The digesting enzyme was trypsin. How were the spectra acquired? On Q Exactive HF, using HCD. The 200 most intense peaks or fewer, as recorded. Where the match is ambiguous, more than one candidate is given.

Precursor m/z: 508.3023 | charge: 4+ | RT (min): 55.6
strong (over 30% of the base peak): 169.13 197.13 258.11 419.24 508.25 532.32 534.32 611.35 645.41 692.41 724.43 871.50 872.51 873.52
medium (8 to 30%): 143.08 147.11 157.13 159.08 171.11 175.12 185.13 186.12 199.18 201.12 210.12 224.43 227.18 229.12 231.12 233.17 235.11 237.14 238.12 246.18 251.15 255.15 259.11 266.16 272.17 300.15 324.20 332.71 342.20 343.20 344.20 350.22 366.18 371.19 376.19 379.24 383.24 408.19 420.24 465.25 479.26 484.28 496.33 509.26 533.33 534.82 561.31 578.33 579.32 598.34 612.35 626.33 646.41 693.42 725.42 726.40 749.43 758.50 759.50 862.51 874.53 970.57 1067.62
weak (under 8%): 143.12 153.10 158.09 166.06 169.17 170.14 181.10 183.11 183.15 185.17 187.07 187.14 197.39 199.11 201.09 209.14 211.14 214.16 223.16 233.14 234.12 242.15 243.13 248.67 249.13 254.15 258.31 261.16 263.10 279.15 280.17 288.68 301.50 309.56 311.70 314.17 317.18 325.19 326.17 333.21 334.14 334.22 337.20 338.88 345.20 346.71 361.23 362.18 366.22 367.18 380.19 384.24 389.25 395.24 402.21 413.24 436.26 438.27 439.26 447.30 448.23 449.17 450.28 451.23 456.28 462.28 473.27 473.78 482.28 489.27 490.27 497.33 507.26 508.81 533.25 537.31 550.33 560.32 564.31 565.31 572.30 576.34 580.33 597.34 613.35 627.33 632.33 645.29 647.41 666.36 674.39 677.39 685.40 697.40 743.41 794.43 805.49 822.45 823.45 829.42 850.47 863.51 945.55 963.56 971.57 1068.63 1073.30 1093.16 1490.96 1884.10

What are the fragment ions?
147.11 [y1 +K]; 246.18 [y2 +V]; 383.24 [y3 +H]; 496.33 [y4 +L]; 248.67 [y4(2+)]; 611.35 [y5 +D]; 724.43 [y6 +L]; 242.15 [y6(3+)]; 871.50 [y7 +F]; 436.26 [y7(2+)]; 970.57 [y8 +V]; 324.20 [y8(3+)]; 1067.62 [y9 +P]; 534.32 [y9(2+)]; 266.16 [b2 +KH]; 379.24 [b3 +I]; 579.32 [b5 +EA]; 692.41 [b6 +L]; 346.71 [b6(2+)]; 805.49 [b7 +L]; 862.51 [b8 +G]; 963.56 [b9 +T]; 249.13 [b2-NH3]; 361.23 [b3-H2O]; 561.31 [b5-H2O]; 674.39 [b6-H2O]; 945.55 [b9-H2O]; 473.27 [b9-H2O(2+)]; 314.17 [internal IEA]; 342.20 [internal LDL]; 344.20 [internal PVF]; 350.22 [internal LHV]; 362.18 [internal HIE-H2O]; 366.18 [internal DLH]; 376.19 [internal FLD]; 380.19 [internal HIE]; 465.25 [internal DLHV]; 479.26 [internal LDLH]; 489.27 [internal FLDL]; 572.30 [internal PVFLD]; 685.40 [internal PVFLDL]; 345.20 [internal PVF M+1]; 367.18 [internal DLH M+1]; 384.24 [y3 M+1]; 497.33 [y4 M+1]; 534.82 [y9(2+) M+1]; 580.33 [b5 M+1]; 612.35 [y5 M+1]; 693.42 [b6 M+1]; 863.51 [b8 M+1]; 872.51 [y7 M+1]; 971.57 [y8 M+1]; 1068.63 [y9 M+1]

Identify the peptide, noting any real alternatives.
KHIEALLGTPVFLDLHVK
Assignment confidence: 99%

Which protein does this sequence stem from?
GTPase Era (era, A0ABY6I551), residues 279 to 296.

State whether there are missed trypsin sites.
The count is 1, after K1.